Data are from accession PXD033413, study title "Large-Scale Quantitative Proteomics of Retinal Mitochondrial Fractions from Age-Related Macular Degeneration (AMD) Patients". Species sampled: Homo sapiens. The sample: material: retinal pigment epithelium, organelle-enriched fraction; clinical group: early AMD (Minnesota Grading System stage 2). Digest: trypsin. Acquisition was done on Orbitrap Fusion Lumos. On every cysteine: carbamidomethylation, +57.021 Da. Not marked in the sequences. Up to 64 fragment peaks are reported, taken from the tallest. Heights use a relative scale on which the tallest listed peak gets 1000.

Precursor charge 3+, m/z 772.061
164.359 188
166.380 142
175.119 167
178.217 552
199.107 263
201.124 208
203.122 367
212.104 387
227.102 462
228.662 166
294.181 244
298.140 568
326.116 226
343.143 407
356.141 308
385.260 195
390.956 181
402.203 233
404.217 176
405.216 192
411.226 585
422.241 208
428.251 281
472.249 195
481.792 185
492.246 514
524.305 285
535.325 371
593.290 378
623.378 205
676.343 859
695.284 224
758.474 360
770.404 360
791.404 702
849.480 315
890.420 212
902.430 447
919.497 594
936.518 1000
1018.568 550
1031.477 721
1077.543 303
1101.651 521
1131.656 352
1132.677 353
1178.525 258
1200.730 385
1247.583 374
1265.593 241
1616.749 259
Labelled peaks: 936.518: y8; 676.343: b6; 1031.477: b9; 919.497: y8-NH3; 902.430: b8; 1247.583: b11-H2O; 535.325: y4; 849.480: y7; 428.251: int SNII; 1178.525: b10; 294.181: y2; 1265.593: b11; 890.420: b16(2+); 422.241: y3; 472.249: b4; 405.216: y3-NH3
Candidate: SRLDGFPEEFSISSNIIQFK (0.99)
Matched intensity: 36%
Backbone bonds with an ion: 11 of 19
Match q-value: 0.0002
Source protein: BTB/POZ domain-containing protein KCTD4 (KCTD4, Q8WVF5)
Taxon: Homo sapiens
Precursor neutral mass: 2313.161 Da
Order taken from the database: S1-D4, G5-F6, P7-E8, S14-I16, F19-K20